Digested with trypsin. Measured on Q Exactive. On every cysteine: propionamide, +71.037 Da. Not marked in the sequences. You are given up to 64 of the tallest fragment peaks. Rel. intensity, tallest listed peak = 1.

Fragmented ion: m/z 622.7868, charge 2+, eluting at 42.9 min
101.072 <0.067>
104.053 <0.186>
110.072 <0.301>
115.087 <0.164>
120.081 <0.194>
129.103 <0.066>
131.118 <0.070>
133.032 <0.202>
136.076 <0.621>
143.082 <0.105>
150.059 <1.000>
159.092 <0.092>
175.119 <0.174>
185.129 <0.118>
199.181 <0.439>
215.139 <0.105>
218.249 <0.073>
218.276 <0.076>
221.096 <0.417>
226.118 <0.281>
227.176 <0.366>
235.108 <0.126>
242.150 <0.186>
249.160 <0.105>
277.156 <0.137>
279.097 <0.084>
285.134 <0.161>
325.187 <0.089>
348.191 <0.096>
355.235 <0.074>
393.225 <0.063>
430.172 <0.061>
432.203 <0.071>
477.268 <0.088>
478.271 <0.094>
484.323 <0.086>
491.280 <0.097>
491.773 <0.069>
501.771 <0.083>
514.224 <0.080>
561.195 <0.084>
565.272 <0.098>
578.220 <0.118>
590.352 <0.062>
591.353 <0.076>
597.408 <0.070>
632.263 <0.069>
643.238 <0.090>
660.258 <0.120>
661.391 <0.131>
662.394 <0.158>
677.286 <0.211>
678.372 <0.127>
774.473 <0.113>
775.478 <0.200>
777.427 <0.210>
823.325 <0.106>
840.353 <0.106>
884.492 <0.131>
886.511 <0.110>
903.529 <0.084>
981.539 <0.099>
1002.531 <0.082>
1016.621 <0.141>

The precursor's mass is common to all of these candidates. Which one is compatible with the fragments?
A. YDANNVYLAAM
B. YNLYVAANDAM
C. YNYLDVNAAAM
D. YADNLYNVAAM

Selected: A, YDANNVYLAAM. Compare the matched b and y ions: 6 for A, 2 for B, 2 for C and 3 for D.

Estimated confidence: very high
Fragment assignments:
m/z 150.06: y1
m/z 221.10: y2
m/z 279.10: b2
m/z 578.22: b5
m/z 677.29: b6
m/z 840.35: b7
m/z 561.20: b5-NH3
m/z 660.26: b6-NH3
m/z 823.33: b7-NH3
m/z 348.19: internal YLA
m/z 104.05: imm M
m/z 136.08: imm Y